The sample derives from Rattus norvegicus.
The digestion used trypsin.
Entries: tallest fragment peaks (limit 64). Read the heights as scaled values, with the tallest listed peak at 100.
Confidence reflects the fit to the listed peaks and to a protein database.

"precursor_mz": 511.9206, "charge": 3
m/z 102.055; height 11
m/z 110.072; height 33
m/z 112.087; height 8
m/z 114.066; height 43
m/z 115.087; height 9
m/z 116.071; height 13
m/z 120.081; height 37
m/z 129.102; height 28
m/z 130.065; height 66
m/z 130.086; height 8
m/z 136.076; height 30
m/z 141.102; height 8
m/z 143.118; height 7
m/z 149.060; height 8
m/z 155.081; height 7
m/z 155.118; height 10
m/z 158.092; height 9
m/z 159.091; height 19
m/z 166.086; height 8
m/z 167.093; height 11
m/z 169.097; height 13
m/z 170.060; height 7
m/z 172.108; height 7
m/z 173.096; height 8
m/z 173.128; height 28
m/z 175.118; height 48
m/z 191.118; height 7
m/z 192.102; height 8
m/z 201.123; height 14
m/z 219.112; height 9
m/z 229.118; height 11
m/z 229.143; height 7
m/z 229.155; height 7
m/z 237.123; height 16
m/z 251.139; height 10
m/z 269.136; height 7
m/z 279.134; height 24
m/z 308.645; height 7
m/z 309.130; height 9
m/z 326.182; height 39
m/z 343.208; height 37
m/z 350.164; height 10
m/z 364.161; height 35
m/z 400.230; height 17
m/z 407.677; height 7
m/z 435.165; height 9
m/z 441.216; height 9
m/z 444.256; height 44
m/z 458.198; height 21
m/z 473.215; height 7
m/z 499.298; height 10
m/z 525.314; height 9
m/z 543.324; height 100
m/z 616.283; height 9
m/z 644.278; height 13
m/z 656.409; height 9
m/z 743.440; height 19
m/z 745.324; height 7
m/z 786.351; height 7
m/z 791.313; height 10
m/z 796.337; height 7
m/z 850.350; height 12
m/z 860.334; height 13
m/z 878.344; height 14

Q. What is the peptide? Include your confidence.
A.
1) GERDWM[Oxidation]SIVTPAR: 0.99

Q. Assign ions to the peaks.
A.
| m/z | ion |
|---|---|
| 175.118 | y1 |
| 343.208 | y3 |
| 172.108 | y3^2 |
| 444.256 | y4 |
| 543.324 | y5 |
| 656.409 | y6 |
| 743.440 | y7 |
| 458.198 | b4 |
| 644.278 | b5 |
| 791.313 | b6 |
| 878.344 | b7 |
| 158.092 | y1-17 |
| 326.182 | y3-17 |
| 525.314 | y5-18 |
| 860.334 | b7-18 |
| 616.283 | a5 |
| 850.350 | a7 |
| 102.055 | imm E |
| 112.087 | imm R-17 |
| 159.091 | imm W |

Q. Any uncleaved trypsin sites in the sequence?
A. Missed cleavages: 1; C-terminal to R3.

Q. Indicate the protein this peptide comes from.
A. Uromodulin (Umod, P27590), residues 376 to 388 (shared; other genes: 1).